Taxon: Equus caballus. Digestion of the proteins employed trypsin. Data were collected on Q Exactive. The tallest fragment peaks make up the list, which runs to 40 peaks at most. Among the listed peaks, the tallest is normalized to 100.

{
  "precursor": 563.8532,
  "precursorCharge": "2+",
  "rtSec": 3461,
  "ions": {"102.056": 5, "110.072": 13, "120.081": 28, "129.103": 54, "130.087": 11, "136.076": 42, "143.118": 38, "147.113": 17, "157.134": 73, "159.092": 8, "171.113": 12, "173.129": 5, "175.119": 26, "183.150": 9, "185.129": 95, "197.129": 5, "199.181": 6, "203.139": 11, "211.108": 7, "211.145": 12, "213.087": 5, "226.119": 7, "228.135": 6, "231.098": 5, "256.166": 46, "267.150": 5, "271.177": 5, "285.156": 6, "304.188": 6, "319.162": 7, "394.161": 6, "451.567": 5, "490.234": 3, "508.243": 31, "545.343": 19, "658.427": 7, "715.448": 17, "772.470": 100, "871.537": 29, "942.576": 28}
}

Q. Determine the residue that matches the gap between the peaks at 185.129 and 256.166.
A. The two peaks differ by 71.037; this matches alanine (A), residue mass 71.037.

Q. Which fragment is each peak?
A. y1 = 147.113; y5 = 658.427; y6 = 715.448; y7 = 772.470; y8 = 871.537; y9 = 942.576; b2 = 185.129; b3 = 256.166; y1-H2O = 129.103; y1-NH3 = 130.087; b7-H2O(2+) = 304.188; a2 = 157.134; internal-AV-CO = 143.118; internal-AV = 171.113; internal-AVG = 228.135; internal-AVGG = 285.156; imm. E = 102.056

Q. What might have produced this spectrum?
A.
1. ALAVGGREILK (very high, 99%)

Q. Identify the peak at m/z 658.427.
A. The peak at m/z 658.427 is y5: the last 5 residues (REILK), charge 1+.